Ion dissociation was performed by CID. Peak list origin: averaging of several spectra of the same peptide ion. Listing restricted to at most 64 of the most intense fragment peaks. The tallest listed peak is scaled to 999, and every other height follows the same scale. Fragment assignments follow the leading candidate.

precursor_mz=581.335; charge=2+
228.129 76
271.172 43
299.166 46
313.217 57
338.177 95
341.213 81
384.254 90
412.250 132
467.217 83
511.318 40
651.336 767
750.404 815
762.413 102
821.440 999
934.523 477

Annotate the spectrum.
338.177 [y2+ +YR], 467.217 [y3+ +E], 651.336 [y5+ +AL], 750.404 [y6+ +V], 821.440 [y7+ +A], 934.523 [y8+ +L], 228.129 [b3+ +AGV], 341.213 [b4+ +L], 412.250 [b5+ +A], 511.318 [b6+ +V], 313.217 [a4+], 384.254 [a5+]

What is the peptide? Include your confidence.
{"AGVLAVALEYR": "very strong, 99%"}